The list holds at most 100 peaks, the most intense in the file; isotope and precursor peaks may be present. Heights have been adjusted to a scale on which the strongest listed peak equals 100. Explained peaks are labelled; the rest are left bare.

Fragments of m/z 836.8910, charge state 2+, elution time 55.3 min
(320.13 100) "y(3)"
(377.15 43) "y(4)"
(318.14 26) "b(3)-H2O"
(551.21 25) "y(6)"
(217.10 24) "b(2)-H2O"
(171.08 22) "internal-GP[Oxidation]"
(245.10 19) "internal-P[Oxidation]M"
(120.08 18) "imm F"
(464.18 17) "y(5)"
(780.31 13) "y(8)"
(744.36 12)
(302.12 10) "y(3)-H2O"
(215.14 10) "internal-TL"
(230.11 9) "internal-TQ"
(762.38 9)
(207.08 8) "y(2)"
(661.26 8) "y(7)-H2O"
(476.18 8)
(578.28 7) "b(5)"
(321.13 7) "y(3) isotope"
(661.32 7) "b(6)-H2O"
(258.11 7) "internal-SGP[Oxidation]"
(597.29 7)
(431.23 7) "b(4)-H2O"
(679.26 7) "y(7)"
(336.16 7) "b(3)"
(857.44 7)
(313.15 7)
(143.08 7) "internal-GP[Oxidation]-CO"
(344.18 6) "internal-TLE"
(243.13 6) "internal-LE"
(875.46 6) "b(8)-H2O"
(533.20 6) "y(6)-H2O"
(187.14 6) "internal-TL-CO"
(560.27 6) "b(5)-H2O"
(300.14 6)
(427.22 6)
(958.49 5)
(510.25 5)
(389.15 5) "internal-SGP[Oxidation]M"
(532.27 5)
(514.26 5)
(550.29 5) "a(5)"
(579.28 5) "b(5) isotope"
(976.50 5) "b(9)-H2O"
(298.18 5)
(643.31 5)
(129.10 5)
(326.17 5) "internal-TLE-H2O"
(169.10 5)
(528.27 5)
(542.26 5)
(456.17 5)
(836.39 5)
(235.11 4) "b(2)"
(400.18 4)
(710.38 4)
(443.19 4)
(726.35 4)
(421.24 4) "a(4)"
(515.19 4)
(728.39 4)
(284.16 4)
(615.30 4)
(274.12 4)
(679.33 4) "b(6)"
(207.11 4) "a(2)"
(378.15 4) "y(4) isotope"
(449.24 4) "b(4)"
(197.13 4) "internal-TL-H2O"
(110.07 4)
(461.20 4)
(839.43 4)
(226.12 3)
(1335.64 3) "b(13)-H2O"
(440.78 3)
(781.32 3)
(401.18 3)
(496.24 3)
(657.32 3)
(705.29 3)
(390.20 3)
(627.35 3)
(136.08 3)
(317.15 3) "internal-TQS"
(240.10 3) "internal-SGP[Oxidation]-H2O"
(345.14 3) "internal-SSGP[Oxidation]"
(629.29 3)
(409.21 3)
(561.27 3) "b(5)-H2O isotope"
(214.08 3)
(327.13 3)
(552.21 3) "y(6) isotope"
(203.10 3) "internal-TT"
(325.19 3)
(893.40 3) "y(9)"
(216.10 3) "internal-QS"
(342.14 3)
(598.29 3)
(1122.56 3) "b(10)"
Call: FSTLETTLTQSSGP[Oxidation]MG [50%] or FSTLETTLTQSSGPM[Oxidation]G [50%]
Neutral mass: 1671.767 Da

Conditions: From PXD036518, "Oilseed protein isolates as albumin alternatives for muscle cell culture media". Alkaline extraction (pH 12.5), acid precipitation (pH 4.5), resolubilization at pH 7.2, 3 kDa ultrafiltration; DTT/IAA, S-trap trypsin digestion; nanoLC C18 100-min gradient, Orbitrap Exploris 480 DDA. Sample conditions: organism: Brassica napus; material: rapeseed protein isolate; extract: alkaline extraction, acid precipitation, soluble at pH 7.2, ultrafiltration 3 kDa. The protease here was trypsin. Instrument: Orbitrap Exploris 480; fragmentation: HCD.